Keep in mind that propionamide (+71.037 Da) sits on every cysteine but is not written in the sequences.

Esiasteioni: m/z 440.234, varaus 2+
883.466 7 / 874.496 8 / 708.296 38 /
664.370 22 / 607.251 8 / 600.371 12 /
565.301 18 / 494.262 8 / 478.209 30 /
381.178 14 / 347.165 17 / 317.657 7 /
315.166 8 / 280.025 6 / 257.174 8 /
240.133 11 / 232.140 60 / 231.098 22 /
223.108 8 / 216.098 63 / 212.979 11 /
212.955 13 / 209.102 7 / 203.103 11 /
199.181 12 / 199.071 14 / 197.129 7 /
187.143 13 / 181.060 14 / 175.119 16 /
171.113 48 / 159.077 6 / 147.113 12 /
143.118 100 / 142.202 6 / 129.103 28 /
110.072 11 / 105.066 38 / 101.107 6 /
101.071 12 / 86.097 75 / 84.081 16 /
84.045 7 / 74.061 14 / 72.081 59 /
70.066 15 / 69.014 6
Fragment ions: 147.113 y1, 381.178 y3, 494.262 y4, 565.301 y5, 664.370 y6, 216.098 b2, 315.166 b3, 129.103 y1-H2O, 600.371 y6-CH4SO, 199.071 b2-NH3, 72.081 immonium V, 84.045 immonium Q-NH3, 84.081 immonium K-NH3, 86.097 immonium L/I, 101.071 immonium Q, 101.107 immonium K
Peptide call: SQVALM[Oxidation]SK
P(correct): 0.99
Modifications: oxidation on M6; Molecular formula: C36H66N10O13S; Cleavages seen: 5 of 7; Protein match: Cytosolic beta-glucosidase (GBA3, A0A3Q1M378); Measured neutral mass: 878.453 Da

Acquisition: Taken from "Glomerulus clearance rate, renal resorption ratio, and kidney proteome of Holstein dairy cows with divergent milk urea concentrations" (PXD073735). Organism of origin: Bos taurus. Recorded for this sample: strain: German Holstein; material: kidney cortex and medulla; medium: total mixed ration, 15% crude protein. The enzyme used for digestion was trypsin. The data come from Q Exactive HF.